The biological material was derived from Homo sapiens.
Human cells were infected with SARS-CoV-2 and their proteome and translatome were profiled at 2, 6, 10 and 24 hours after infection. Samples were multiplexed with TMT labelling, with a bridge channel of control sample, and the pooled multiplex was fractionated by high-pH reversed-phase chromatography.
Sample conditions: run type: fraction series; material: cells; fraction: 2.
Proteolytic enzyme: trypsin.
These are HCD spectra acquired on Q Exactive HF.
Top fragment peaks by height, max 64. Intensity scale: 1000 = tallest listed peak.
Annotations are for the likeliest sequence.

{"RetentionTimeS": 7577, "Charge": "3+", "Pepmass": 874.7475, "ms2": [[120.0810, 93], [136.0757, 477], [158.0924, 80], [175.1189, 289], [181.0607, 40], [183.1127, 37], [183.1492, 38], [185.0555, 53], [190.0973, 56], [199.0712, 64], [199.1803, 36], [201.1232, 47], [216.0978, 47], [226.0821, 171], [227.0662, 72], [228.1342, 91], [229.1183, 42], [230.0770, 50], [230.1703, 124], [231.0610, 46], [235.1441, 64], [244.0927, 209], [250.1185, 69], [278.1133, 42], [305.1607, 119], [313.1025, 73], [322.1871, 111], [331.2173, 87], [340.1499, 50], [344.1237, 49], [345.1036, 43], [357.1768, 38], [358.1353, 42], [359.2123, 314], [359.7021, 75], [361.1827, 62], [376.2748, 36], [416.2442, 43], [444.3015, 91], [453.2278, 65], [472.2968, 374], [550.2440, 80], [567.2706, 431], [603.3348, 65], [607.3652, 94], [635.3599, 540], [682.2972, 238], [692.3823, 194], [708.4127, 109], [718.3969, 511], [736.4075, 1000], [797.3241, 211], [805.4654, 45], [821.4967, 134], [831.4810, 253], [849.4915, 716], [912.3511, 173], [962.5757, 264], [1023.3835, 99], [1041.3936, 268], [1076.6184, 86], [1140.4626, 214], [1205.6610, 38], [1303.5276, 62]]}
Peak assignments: 120.08 immonium F, 136.08 immonium Y, 158.09 y1-NH3, 175.12 y1, 201.12 VE-CO internal, 216.10 NE-CO internal, 226.08 NE-H2O internal, 228.13 LN internal, 229.12 VE internal, 230.08 DN internal, 230.17 tag ion, 231.06 DD internal, 244.09 NE internal, 250.12 NY-CO internal, 278.11 NY internal, 305.16 y2-NH3, 322.19 y2, 331.22 a1, 345.10 DDN internal, 357.18 LNE internal, 358.14 NEN internal, 359.21 b1, 444.30 a2, 453.23 y3, 472.30 b2, 550.24 y4-NH3, 567.27 y4, 607.37 a3, 635.36 b3, 682.30 y5, 708.41 a4, 718.40 b4-H2O, 736.41 b4, 797.32 y6, 821.50 a5, 831.48 b5-H2O, 849.49 b5, 912.35 y7, 962.58 b6, 1023.38 y8-H2O, 1041.39 y8, 1076.62 b7, 1140.46 y9, 1205.66 b8, 1303.53 y10
Putative peptide: [TMT6plex]-ELYTLLNENYVEDDDNMFR (prob. 99%)
Elemental formula: C112[13C]4H173N26[15N]O40S; Calculated mass: 2621.2158 Da; Error: +1.8 ppm; Share of listed intensity explained: 88%; Bond coverage: 18 of 18; Neutral mass: 2621.221 Da; Residues whose order the peaks leave open: none